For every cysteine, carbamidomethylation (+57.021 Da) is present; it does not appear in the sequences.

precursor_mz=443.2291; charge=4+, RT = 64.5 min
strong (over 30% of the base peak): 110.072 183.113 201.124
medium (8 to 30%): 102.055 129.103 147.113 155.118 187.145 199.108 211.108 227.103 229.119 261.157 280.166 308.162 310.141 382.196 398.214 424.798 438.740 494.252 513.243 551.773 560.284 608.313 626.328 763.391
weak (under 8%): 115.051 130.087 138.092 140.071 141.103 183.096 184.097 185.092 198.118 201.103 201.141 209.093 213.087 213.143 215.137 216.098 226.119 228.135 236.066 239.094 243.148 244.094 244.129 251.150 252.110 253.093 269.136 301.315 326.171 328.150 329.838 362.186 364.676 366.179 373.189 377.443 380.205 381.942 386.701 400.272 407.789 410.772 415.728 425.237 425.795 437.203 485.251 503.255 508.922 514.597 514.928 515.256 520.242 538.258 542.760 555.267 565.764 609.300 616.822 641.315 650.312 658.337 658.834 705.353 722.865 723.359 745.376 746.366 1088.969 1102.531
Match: DLPET(-h2o)LNELHLDHNK (confidence 55%) / DLPE(-h2o)TLNELHLDHNK (confidence 30%) / another sequence or form (confidence 15%)
Protein's organism: Homo sapiens
Marked peaks, taking the likeliest candidate:
102.06: imm E
110.07: imm H
129.10: y_1-H2O
130.09: y_1-NH3
147.11: y_1
185.09: internal ET(-h2o)-CO
199.11: internal PE-CO
201.12: a_2
209.09: internal PE-H2O
211.11: b_2-H2O
213.09: internal ET(-h2o)
216.10: internal NE-CO
227.10: internal PE
228.14: internal LN
229.12: b_2
243.15: y_2-H2O
244.09: internal NE
244.13: y_2-NH3
251.15: internal LH
252.11: internal HN
253.09: internal DH
261.16: y_2
308.16: b_3-H2O
310.14: internal PET(-h2o)
326.17: b_3
366.18: internal HLD
373.19: y_6-H2O++
380.21: y_3-H2O
382.20: y_6++
398.21: y_3
437.20: b_4-H2O
438.74: y_7++
494.25: y_8-H2O++
503.26: y_8++
513.24: y_4
514.60: y_13+++
514.93: y_13+++ isotope
520.24: b_5-H2O
538.26: b_5
551.77: y_9-NH3++
560.28: y_9++
608.31: y_5-H2O
609.30: y_5-NH3
616.82: y_10++
626.33: y_5
658.34: y_11++
658.83: y_11++ isotope
722.87: y_12++
745.38: y_6-H2O
746.37: y_6-NH3
763.39: y_6
1102.53: y_9-NH3

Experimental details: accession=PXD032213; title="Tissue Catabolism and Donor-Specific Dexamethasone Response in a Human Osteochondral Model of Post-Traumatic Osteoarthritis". The sample is from Homo sapiens. Experimental condition: material: articular cartilage; clinical group: normal (Collins grade 0-1); treatment: no treatment; time: 21 days culture; medium: low-glucose phenol red-free DMEM. Proteolysis: trypsin. Fragment spectra were generated by HCD and measured on Q Exactive HF-X.